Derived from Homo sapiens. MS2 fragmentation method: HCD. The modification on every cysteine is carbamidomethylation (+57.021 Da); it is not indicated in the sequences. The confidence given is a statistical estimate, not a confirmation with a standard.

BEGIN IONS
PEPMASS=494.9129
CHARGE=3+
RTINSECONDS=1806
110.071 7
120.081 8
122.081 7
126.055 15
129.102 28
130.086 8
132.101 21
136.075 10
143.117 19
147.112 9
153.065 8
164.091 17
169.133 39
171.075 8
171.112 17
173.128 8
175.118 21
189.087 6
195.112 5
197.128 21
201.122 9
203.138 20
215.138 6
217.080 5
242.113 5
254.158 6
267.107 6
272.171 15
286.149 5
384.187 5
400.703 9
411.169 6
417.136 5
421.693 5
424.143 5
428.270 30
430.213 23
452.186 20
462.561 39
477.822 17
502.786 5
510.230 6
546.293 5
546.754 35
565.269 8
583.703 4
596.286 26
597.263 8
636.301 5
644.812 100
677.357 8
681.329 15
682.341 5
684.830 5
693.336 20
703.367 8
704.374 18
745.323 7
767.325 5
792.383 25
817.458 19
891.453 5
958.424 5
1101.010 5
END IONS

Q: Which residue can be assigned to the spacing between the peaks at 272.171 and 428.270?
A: A gap of 156.099 fits arginine (R), residue mass 156.101.

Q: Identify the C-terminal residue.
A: Arginine, i.e. R.

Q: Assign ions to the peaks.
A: Imm-Y at 136.075, y1+ at 175.118, b2+ at 195.112, y2-H2O+ at 254.158, y2+ at 272.171, y6++ at 400.703, y3+ at 428.270, y10+++ at 430.213, y11+++ at 462.561, y8++ at 546.754, y9++ at 596.286, y10-NH3++ at 636.301, y10++ at 644.812, y11-NH3++ at 684.830, y11++ at 693.336

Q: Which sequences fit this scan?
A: PPPVYEEQDRPR
Assignment confidence: 0.99
Other contenders: n/a